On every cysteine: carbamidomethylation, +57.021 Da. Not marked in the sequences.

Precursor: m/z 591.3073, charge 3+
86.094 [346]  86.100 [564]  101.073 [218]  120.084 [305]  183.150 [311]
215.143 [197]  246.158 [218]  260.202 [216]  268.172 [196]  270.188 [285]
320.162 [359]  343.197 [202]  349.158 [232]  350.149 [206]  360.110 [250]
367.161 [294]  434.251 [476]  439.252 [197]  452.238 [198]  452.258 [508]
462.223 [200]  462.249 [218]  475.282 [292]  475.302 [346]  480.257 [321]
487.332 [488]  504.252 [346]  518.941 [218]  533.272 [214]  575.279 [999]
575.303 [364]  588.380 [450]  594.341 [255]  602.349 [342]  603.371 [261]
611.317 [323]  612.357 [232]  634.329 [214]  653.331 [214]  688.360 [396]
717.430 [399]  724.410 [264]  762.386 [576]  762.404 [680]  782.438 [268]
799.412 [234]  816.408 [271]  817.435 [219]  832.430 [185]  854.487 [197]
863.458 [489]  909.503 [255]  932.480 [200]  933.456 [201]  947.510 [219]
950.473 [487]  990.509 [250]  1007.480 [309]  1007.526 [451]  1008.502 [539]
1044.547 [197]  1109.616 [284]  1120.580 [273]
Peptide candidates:
#1 (pyro)-QAPSIATIGSTCDLNLK, confident, 99%
Modified residues: cyclisation to pyroglutamate on the N-terminus | Elemental formula: C75H126N20O27S | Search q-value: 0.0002 | From protein: Filamin-C (FLNC, Q14315) | Species: Homo sapiens | Order taken from the database: Q1-S4, S10-T11, L14-N15, L16-K17
Peaks accounted for: y6+ at 762.386, a5+ at 452.258, y4+ at 487.332, y8+ at 950.473, immonium L/I at 86.094, y9++ at 504.252, y5+ at 602.349, y11++ at 611.317, b5+ at 480.257, y9+ at 1007.480, b4+ at 367.161, y10+ at 1120.580, b4-H2O+ at 349.158, immonium Q at 101.073, y2+ at 260.202, b6-H2O+ at 533.272, b7-H2O+ at 634.329, y8-NH3+ at 933.456

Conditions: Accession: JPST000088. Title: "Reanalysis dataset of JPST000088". Sampled organism(s): Homo sapiens. The digestion used trypsin. Data were collected on TripleTOF 5600.